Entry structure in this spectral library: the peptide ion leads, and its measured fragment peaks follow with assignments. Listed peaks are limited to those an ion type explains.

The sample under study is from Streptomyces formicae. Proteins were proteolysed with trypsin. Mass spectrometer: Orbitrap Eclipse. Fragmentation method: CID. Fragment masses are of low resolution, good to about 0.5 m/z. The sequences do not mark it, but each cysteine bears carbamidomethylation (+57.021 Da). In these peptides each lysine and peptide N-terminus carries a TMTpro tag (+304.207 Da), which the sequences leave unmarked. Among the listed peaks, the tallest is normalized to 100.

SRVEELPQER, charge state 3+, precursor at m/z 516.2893
175.12	22	y1
265.11	5	y4(2+)
274.66	7	b2(2+)
388.77	30	b4(2+)
432.24	8	y3
453.29	38	b5(2+)
509.81	36	b6(2+)
529.29	32	y4
558.30	6	b7(2+)
622.39	29	b8(2+)
630.38	8	b3-NH3
642.32	26	y5
643.34	6	y5 isotope
686.82	100	b9(2+)
771.39	23	y6
888.43	9	b5-NH3
999.48	5	y8
Reliability: 99%

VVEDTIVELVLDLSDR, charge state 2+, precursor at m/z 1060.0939
404.34	12	b1
472.21	11	y4-H2O
490.22	15	y4
503.23	7	b2
571.23	29	y10-H2O(2+) or y10-NH3(2+)
747.44	18	b4
848.33	8	b5
913.54	75	y8-NH3
943.60	9	b6-H2O
1042.49	100	b7-H2O or y9-NH3
1158.71	9	y10
1189.61	11	b8
1372.76	26	y12
1401.73	11	b10
1487.73	16	y13
1488.57	9	y13 isotope
1616.76	15	y14
1629.86	17	b12
1715.81	25	y15
1945.02	8	b15
Reliability: 99%

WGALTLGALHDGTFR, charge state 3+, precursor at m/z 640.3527
480.22	45	y4
481.25	13	y4 isotope
487.25	25	y9(2+)
502.30	51	b7(2+)
537.81	12	b8(2+)
591.27	11	a3
594.24	14	y11(2+) or b9(2+)
595.35	52	y5
596.35	24	y5 isotope
619.30	34	b3
720.39	17	b11(2+)
732.38	100	y6
815.53	31	b5-H2O
816.51	15	b5-H2O isotope
833.50	34	b5
834.45	17	b5 isotope
845.43	28	y7
846.35	13	y7 isotope
916.46	11	y8
973.50	46	y9
1074.61	14	b8
1187.76	16	b9
Reliability: 99%